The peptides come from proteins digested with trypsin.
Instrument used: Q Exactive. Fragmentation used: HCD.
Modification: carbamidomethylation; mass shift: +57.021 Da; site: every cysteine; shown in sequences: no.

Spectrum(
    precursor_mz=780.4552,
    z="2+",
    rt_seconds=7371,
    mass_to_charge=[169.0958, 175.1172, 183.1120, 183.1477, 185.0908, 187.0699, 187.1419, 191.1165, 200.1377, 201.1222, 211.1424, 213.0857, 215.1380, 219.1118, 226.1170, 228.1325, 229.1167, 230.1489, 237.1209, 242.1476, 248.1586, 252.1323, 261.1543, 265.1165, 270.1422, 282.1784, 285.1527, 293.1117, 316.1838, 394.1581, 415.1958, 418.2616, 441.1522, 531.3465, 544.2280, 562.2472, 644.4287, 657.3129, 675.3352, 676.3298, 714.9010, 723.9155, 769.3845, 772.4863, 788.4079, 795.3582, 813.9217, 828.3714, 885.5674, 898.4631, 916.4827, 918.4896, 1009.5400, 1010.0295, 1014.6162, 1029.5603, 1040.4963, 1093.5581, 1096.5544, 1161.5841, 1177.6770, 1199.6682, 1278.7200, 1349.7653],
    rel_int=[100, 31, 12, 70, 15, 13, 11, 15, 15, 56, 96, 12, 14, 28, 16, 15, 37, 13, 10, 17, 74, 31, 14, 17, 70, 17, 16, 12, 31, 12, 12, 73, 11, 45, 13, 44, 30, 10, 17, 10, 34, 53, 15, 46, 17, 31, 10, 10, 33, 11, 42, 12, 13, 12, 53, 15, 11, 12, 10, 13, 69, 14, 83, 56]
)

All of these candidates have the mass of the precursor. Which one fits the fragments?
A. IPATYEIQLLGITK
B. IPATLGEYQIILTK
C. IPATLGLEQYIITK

A: IPATYEIQLLGITK. The b and y ion matches total 18 for A, 8 for B and 8 for C.

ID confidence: 99%
Interpreted peaks: int PA = 169.0958, a2 = 183.1477, int IT-28 = 187.1419, b2 = 211.1424, int IT = 215.1380, y2-18 = 230.1489, int TY-28 = 237.1209, int IQ = 242.1476, y2 = 248.1586, int PAT-18 = 252.1323, int TY = 265.1165, int PAT = 270.1422, b3 = 282.1784, int YE = 293.1117, int TYE = 394.1581, y4 = 418.2616, y5 = 531.3465, int PATYE = 562.2472, y6 = 644.4287, b6-18 = 657.3129, b6 = 675.3352, y13-18(2+) = 714.9010, y13(2+) = 723.9155, y7 = 772.4863, b7 = 788.4079, y8 = 885.5674, b8-18 = 898.4631, b8 = 916.4827, y9 = 1014.6162, b9 = 1029.5603, y10 = 1177.6770, b11 = 1199.6682, y11 = 1278.7200, y12 = 1349.7653